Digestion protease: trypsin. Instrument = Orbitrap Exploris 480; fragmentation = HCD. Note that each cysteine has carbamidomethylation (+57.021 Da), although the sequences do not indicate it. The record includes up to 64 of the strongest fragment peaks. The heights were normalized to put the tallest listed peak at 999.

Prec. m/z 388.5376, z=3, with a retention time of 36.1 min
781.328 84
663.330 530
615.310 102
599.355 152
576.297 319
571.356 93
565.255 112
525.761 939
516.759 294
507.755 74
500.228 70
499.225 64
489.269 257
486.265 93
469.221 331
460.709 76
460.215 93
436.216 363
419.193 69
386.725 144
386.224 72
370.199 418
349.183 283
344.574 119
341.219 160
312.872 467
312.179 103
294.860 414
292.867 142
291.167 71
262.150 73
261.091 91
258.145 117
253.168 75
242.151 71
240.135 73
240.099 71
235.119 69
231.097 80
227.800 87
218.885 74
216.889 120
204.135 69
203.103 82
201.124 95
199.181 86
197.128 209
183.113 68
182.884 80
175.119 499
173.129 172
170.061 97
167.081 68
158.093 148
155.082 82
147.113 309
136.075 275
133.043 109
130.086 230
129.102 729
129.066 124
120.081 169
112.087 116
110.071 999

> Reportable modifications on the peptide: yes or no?
No, there is none to report.

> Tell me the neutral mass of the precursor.
Subtract 1.00728 from the m/z and multiply the result by 3: 1162.591 Da.

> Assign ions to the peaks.
175.119 y1 +R, 262.150 y2 +S, 349.183 y3 +S, 436.216 y4 +S, 565.255 y5 +E, 781.328 y7 +SE, 469.221 y8^2 +R, 525.761 y9^2 +L, 599.355 b5, 158.093 y1-17, 419.193 y4-17, 460.215 y8-18^2, 460.709 y8-17^2, 516.759 y9-18^2, 199.181 a2, 571.356 a5, 486.265 internal LRSE, 112.087 imm(R-17)

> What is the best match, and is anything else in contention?
LLRSEESSSR
Estimated confidence: 99%

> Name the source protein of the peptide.
Cytoskeleton-associated protein 4 (Ckap4, Q8BMK4), residues 336 to 345.

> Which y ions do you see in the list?
y1, y2, y3, y4, y5, y7, y8 and y9.

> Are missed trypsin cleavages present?
1, after R3.